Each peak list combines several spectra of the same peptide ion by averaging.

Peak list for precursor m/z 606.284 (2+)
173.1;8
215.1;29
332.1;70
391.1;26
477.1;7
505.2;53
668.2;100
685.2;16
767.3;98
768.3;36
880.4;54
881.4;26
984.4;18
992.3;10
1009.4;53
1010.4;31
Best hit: AMEIVYNDEK
Match probability: 99%
Modifications: none
Molecular formula: C52H82N12O19S
Explained intensity: 88%
Bond coverage: 6 of 9
Fragment ions: 391.1 is y3 +DEK | 505.2 is y4 +N | 668.2 is y5 +Y | 767.3 is y6 +V | 880.4 is y7 +I | 1009.4 is y8 +E | 332.1 is b3 +AME | 992.3 is y8-NH3 | 768.3 is y6 13C | 881.4 is y7 13C | 1010.4 is y8 13C

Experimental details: Biological source: Zea mays. Ions fragmented via HCD. Low-resolution MS/MS; allow 0.5 m/z on fragment masses.